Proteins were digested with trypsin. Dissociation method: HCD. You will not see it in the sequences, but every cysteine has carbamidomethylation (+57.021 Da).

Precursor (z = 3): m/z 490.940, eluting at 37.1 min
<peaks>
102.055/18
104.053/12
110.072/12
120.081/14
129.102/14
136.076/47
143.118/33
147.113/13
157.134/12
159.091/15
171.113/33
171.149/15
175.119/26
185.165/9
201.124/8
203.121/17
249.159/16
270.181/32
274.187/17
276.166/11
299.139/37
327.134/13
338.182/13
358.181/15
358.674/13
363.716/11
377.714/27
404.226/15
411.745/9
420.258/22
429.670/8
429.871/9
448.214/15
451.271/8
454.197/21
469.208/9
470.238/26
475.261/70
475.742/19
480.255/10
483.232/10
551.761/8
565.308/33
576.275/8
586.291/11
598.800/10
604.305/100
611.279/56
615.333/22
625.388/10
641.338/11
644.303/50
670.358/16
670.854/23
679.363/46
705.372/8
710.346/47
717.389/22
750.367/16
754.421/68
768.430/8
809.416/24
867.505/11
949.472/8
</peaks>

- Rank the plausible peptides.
  IQRLNELEAQTR
Confidence in the match: confident

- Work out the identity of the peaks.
  Imm-E (102.055); y1+ (175.119); y2+ (276.166); b6++ (377.714); y3+ (404.226); y4+ (475.261); y5-H2O+ (586.291); y5+ (604.305); y10++ (615.333); y11-H2O++ (670.358); y11-NH3++ (670.854); y11++ (679.363); y6+ (717.389); b6+ (754.421); b7+ (867.505)

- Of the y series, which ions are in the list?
  y1, y2, y3, y4, y5, y6, y10 and y11.

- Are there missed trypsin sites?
  missed=1; after R3.

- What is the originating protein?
  Lysine-specific demethylase 5B (KDM5B, Q9UGL1), residues 87 to 98 (shared; other genes: 1).

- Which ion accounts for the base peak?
  The ion observed at m/z 604.305 is y5+. It represents the last 5 residues (EAQTR), charge 1+.